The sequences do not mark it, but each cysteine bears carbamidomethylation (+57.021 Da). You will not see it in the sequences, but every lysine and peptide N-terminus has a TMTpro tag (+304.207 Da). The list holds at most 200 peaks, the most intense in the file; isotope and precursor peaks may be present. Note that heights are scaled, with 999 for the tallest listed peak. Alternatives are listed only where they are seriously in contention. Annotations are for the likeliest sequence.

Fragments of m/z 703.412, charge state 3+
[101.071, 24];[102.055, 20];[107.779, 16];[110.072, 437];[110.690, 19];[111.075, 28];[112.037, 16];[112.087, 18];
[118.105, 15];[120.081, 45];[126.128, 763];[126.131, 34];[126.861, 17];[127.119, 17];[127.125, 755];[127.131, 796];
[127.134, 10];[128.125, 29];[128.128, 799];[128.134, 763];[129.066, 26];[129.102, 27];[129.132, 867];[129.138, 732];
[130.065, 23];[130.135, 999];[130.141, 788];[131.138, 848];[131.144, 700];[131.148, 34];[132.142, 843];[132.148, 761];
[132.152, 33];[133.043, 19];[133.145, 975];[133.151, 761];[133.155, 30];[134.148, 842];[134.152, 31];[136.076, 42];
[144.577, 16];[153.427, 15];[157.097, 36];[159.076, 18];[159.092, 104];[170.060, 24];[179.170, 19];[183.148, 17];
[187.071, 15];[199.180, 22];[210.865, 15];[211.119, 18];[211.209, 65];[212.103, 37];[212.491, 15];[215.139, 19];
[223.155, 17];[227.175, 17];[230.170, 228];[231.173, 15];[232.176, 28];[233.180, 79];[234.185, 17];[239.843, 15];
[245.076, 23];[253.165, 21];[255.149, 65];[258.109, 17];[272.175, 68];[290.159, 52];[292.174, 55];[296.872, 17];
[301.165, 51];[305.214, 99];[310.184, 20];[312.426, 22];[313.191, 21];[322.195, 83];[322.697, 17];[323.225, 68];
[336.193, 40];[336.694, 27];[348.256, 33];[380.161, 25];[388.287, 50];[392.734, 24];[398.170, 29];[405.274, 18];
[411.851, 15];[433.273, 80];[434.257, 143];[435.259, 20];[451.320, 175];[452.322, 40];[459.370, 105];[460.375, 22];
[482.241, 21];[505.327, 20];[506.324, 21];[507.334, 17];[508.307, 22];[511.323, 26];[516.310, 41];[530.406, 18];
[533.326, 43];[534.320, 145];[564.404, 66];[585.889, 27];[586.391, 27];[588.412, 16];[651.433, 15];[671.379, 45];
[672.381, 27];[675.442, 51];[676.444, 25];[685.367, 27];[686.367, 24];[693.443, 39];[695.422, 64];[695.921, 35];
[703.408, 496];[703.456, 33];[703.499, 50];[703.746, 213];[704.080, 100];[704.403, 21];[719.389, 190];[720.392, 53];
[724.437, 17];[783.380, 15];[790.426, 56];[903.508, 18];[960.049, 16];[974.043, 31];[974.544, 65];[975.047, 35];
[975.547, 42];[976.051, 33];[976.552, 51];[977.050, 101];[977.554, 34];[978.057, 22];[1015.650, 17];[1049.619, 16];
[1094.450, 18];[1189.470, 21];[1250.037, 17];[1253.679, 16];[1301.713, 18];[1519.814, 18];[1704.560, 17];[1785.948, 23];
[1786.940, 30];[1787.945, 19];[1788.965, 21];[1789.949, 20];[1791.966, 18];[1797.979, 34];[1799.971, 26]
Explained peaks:
ion	m/z
immonium E	102.055
immonium R-NH3	112.087
tag reporter	126.128
tag reporter	126.131
tag reporter	127.119
tag reporter	127.125
tag reporter	127.131
tag reporter	127.134
tag reporter	128.125
tag reporter	128.128
tag reporter	128.134
tag reporter	129.132
tag reporter	129.138
tag reporter	130.135
tag reporter	130.141
tag reporter	131.138
tag reporter	131.144
tag reporter	131.148
tag reporter	132.142
tag reporter	132.148
tag reporter	132.152
tag reporter	133.145
tag reporter	133.151
tag reporter	133.155
tag reporter	134.148
tag reporter	134.152
internal-ADA	258.109
whole tag	305.214
b1	434.257
b1 isotope	435.259
y1	451.320
y1 isotope	452.322
a2	505.327
y6-H2O 2+	516.310
b2	533.326
y2	564.404
y3-H2O	675.442
y3-H2O isotope	676.444
y3	693.443
y9 2+	695.422
y9 2+ isotope	695.921
precursor 3+	703.408
precursor 3+ isotope	703.746
precursor 3+ 2nd isotope	704.080
b4	719.389
b4 isotope	720.392
b5	790.426
b6	903.508
y6	1049.619
Assignment: EVADAIRLNEELK
Confidence: 99%
Modified residues: only the fixed ones
Elemental formula: C80[13C]14H160N20[15N]4O29
Calculated mass: 2107.2134 Da
Backbone bonds with an ion: 9 of 12
Measured neutral mass: 2107.214 Da

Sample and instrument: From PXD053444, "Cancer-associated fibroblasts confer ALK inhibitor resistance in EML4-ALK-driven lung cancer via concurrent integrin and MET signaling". The sample was sourced from Homo sapiens. Digestion: trypsin. MS instrument: Q Exactive | fragmentation: HCD.